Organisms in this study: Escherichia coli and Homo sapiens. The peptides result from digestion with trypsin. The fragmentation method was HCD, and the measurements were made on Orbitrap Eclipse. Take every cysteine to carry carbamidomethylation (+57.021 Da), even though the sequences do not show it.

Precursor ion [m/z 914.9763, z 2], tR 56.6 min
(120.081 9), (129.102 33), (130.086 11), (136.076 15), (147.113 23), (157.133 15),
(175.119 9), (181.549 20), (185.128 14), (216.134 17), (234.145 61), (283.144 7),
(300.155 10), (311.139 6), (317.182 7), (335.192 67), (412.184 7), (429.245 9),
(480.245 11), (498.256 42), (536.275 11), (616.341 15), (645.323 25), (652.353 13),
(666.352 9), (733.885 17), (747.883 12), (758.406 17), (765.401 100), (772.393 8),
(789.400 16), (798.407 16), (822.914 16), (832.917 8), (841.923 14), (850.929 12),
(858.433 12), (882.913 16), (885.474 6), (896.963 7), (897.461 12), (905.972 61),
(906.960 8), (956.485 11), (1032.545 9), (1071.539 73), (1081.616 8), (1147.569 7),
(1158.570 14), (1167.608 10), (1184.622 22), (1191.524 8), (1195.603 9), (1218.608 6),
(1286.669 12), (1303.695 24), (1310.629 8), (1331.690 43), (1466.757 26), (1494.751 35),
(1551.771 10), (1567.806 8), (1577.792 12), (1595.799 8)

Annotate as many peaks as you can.
y(1) +K 147.113 | y(2) +S 234.145 | y(3) +T 335.192 | y(4) +Y 498.256 | y(5) +F 645.323 | y(6) +I 758.406 | y(9) +RED 1158.570 | y(10) +K 1286.669 | y(13)(2+) +GSV 765.401 | y(14)(2+) +D 822.914 | y(15)(2+) +A 858.433 | b(2) +IA 185.128 | b(3) +D 300.155 | b(10) 1071.539 | b(10)(2+) 536.275 | b(11) +I 1184.622 | b(12) +F 1331.690 | b(12)(2+) 666.352 | b(13) +Y 1494.751 | b(13)(2+) 747.883 | b(14) +T 1595.799 | b(14)(2+) 798.407 | b(15)(2+) +S 841.923 | y(1)-H2O 129.102 | y(1)-NH3 130.086 | y(2)-H2O 216.134 | y(3)-H2O 317.182 | y(4)-H2O 480.245 | b(11)-NH3 1167.608 | b(14)-H2O 1577.792 | b(14)-H2O(2+) 789.400 | b(15)-H2O(2+) 832.917 | a(2) 157.133 | a(12) 1303.695 | a(13) 1466.757 | a(14) 1567.806 | p-H2O(2+) 905.972 | internal-FY-CO 283.144 | internal-FY 311.139 | internal-FYT 412.184 | imm(F) 120.081 | imm(Y) 136.076

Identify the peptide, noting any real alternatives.
IADGSVKREDIFYTSK
Probability correct: 0.99

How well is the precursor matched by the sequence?
Against the calculated m/z of 914.9756, the error is +0.7 ppm.

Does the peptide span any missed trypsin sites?
It contains 2, located after K7 and R8.